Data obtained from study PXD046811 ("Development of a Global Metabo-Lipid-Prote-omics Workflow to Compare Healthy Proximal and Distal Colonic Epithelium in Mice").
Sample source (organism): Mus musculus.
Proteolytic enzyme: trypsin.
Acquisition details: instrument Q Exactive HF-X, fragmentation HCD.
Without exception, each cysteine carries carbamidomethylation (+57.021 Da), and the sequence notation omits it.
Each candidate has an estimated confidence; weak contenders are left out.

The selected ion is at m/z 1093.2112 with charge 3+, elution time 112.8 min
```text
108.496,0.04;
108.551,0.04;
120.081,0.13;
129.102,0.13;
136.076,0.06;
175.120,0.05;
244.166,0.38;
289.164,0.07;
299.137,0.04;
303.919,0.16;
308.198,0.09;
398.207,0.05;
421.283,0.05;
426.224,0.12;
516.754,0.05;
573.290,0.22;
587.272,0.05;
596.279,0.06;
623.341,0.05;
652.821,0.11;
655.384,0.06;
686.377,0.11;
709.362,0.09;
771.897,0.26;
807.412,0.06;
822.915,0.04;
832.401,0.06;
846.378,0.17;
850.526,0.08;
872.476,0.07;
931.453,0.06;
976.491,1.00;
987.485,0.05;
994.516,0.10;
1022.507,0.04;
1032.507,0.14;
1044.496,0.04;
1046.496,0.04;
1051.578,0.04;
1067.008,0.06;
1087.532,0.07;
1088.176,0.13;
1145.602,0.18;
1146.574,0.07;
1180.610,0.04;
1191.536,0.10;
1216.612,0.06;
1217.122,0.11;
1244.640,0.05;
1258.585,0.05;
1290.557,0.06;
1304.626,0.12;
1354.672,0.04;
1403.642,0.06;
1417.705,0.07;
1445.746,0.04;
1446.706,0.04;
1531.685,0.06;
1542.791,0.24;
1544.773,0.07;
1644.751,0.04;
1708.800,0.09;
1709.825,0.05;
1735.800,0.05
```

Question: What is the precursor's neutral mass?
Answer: 3276.612 Da, where the mass equals 3 times (m/z − 1.00728).

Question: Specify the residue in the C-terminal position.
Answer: Residue: arginine (R).

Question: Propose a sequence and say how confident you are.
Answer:
1. KANGSLCDPTFILSCAPSNVICSVIFHNR (0.90)

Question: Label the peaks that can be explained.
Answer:
y_1	175.12
y_2	289.16
y_3	426.22
y_4	573.29
y_5	686.38
y_7	872.48
y_8	1032.51
y_8++	516.75
y_9	1145.60
y_10	1244.64
y_12	1445.75
y_13	1542.79
y_13++	771.90
y_14++	807.41
y_17++	987.49
y_21++	1216.61
b_8	846.38
b_10	1044.50
b_11	1191.54
b_11++	596.28
b_12	1304.63
b_12++	652.82
b_13	1417.71
b_13++	709.36
b_16	1735.80
b_20++	1067.01
b_11-H2O++	587.27
precursor-NH3+++	1087.53
internal-PSN	299.14
internal-PSNV	398.21
F immonium	120.08
y_21++ iso1	1217.12

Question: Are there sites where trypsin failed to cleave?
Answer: Missed cleavage count: 1; located after K1.

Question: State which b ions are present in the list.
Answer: b8, b10, b11, b12, b13, b16 and b20.